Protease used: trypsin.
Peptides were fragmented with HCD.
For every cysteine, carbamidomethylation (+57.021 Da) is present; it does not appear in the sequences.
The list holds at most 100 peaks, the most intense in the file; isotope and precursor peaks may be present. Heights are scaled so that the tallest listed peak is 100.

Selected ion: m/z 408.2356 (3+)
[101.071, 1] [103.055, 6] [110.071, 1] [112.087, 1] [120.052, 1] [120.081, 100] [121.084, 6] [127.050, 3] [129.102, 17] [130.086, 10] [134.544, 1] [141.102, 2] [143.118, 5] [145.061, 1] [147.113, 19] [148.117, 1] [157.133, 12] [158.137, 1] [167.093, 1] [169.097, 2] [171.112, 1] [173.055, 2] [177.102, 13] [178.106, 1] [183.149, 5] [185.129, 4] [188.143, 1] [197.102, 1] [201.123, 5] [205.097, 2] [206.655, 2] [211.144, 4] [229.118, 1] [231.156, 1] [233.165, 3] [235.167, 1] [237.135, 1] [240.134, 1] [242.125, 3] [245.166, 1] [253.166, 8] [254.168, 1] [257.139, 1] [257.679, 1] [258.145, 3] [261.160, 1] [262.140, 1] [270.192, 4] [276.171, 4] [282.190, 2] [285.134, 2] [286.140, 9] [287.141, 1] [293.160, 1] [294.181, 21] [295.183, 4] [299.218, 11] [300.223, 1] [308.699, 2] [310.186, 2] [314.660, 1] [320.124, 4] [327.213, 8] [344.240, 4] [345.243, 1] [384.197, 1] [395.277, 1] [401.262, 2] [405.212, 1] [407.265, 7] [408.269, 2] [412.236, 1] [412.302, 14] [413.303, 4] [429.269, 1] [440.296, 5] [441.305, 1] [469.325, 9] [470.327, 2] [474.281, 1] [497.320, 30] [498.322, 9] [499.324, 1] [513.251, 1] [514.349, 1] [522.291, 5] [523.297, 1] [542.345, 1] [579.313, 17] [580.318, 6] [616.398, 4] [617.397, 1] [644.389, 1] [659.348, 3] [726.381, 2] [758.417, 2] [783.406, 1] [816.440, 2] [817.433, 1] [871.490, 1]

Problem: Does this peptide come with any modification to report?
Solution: The answer is no.

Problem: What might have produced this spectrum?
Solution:
1) IRGIGFGDIFK - very strong, 99%

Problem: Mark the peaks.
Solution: imm R-NH3 (112.09), imm F (120.08), imm F isotope (121.08), y1-H2O (129.10), y1-NH3 (130.09), int(GI-CO) (143.12), int(GD-CO) (145.06), y1 (147.11), y1 isotope (148.12), int(GI) (171.11), int(GD) (173.06), int(GF-CO) (177.10), int(GF-CO) isotope (178.11), int(DI-CO) (201.12), int(GF) (205.10), int(DI) (229.12), int(IF-CO) (233.17), b2-NH3 (253.17), b2-NH3 isotope (254.17), int(IF) (261.16), b2 (270.19), y2-H2O (276.17), int(GDI) (286.14), int(GDI) isotope (287.14), y2 (294.18), y2 isotope (295.18), a3 (299.22), a3 isotope (300.22), b3-NH3 (310.19), int(FGD) (320.12), b3 (327.21), a4 (412.30), a4 isotope (413.30), b4 (440.30), a5 (469.33), a5 isotope (470.33), b5 (497.32), b5 isotope (498.32), b5 2nd isotope (499.32), y4 (522.29), y4 isotope (523.30), y5 (579.31), y5 isotope (580.32), b6 (644.39), y6 (726.38), y7 (783.41), b8 (816.44)